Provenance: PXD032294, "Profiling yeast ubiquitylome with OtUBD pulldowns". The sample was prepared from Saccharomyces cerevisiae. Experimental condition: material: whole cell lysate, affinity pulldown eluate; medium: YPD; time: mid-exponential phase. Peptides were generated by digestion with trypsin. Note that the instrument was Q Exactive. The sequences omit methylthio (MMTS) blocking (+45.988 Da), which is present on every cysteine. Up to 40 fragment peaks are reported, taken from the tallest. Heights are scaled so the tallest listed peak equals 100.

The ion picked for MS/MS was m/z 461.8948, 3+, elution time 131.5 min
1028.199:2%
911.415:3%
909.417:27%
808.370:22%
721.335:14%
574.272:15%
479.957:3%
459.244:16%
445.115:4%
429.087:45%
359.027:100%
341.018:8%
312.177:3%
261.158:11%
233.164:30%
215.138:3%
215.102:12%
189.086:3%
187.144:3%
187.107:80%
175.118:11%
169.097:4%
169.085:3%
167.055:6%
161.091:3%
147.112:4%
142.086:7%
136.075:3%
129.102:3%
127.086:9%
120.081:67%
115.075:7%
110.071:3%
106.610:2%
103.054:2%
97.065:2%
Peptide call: DVFLTSFDFHR (99%)
Chemical formula: C65H90N16O18 | Theoretical neutral mass: 1382.6619 Da | Matched intensity: 60% | Bond coverage: 8 of 10 | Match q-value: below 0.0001 | Protein: Polyphosphatidylinositol phosphatase INP52 (INP52, P50942) | Protein positions: 388-398 | Measured neutral mass: 1382.663 Da
Explained peaks:
1028.199:2% ?
911.415:3% ?
909.417:27% y7
808.370:22% y6
721.335:14% y5
574.272:15% y4
479.957:3% ?
459.244:16% y3
445.115:4% ?
429.087:45% ?
359.027:100% ?
341.018:8% ?
312.177:3% y2
261.158:11% internal FL
233.164:30% internal FL-CO
215.138:3% internal LT
215.102:12% b2
189.086:3% internal TS
187.144:3% internal LT-CO
187.107:80% a2
175.118:11% y1
169.097:4% ?
169.085:3% ?
167.055:6% ?
161.091:3% internal TS-CO
147.112:4% ?
142.086:7% ?
136.075:3% ?
129.102:3% ?
127.086:9% ?
120.081:67% immonium F
115.075:7% ?
110.071:3% immonium H
106.610:2% ?
103.054:2% ?
97.065:2% ?